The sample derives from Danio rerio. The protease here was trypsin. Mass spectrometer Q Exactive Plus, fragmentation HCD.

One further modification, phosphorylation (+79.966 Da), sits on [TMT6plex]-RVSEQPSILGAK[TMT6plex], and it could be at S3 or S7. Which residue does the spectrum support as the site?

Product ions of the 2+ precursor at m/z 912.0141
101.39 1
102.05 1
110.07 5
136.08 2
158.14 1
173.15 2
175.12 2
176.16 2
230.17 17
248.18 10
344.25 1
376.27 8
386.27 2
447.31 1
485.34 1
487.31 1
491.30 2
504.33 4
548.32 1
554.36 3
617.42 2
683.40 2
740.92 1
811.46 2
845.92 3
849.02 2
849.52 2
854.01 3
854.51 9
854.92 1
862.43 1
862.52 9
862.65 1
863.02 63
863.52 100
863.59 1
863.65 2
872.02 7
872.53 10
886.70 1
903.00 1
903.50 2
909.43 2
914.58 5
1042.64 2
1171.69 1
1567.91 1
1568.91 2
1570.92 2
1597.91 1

The site turns out to be S3: [TMT6plex]-RVS[Phospho]EQPSILGAK[TMT6plex]. Looking at b5 at 909.43, y7 at 914.58 and y8 at 1042.64, the match is with S3, not with S7.

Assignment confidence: confident, 99%
Peak identities: 102.05 = immonium E | 230.17 = cleaved tag | 376.27 = y1 | 386.27 = b1 | 447.31 = y2 | 485.34 = b2 | 487.31 = y3-NH3 | 504.33 = y3 | 554.36 = b3-H3PO4 | 617.42 = y4 | 683.40 = b4-H3PO4 | 811.46 = b5-H3PO4 | 863.02 = precursor-H3PO4++ | 863.52 = precursor-H3PO4++ isotope | 903.00 = precursor-H2O++ | 903.50 = precursor-NH3++ | 909.43 = b5 | 914.58 = y7 | 1042.64 = y8 | 1171.69 = y9